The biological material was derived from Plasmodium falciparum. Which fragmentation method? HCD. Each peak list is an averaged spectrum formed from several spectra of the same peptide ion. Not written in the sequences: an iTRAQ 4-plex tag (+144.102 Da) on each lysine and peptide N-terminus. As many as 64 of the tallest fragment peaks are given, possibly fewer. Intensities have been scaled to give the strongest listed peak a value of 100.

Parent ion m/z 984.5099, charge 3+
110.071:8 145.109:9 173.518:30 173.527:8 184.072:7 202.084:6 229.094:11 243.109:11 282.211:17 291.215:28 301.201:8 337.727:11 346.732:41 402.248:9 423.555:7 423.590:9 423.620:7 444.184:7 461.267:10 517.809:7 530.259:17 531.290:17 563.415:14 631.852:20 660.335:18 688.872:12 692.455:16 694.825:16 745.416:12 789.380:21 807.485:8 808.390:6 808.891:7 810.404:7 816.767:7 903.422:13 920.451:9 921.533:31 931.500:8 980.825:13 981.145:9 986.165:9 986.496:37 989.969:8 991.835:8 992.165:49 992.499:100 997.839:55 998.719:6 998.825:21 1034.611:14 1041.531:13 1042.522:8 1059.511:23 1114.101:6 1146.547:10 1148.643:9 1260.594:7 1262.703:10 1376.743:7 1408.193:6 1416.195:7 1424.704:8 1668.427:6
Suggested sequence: TEEENKSNQNINNNINDEKK (high, 99%)
Mods: only the fixed ones | Formula: C110[13C]12H203N35[15N]4O45 | Monoisotopic mass: 2950.5079 Da | Intensity explained: 30% | Bond coverage: 11 of 19
Peak annotations: 291.215 is y1; 563.415 is y2; 282.211 is y2^2; 692.455 is y3; 346.732 is y3^2; 807.485 is y4; 921.533 is y5; 461.267 is y5^2; 1034.611 is y6; 517.809 is y6^2; 1148.643 is y7; 1262.703 is y8; 631.852 is y8^2; 1376.743 is y9; 688.872 is y9^2; 745.416 is y10^2; 816.767 is y17^3; 337.727 is y3-H2O^2; 444.184 is internal SNQN; 145.109 is whole tag